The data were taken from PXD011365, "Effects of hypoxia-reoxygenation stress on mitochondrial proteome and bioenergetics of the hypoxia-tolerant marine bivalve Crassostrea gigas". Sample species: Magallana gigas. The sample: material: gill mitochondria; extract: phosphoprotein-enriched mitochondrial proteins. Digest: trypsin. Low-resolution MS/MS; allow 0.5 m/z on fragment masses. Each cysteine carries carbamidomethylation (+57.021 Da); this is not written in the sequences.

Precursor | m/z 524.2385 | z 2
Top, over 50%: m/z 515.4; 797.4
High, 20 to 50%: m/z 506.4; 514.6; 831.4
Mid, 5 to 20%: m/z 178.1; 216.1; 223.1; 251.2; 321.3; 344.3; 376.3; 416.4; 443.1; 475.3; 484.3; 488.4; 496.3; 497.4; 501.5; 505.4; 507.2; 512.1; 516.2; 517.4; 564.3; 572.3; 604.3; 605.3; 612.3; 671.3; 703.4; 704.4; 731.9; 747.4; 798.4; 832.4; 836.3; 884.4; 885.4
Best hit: YSGQQYSSK
Posterior probability: 99%
Chemical formula: C45H66N12O17
Calculated mass: 1046.4669 Da
Cleavages seen: 5 of 8
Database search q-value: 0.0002
Measured neutral mass: 1046.462 Da
Residues whose order the peaks leave open: G3-Q4, S7-K9
Assignments: y2-H2O = 216.1, a2 = 223.1, b2 = 251.2, y3 = 321.3, y4 = 484.3, prec-H2O++ = 515.4, b5 = 564.3, y5 = 612.3, y7 = 797.4, y7 isotope = 798.4, y8 = 884.4, y8 isotope = 885.4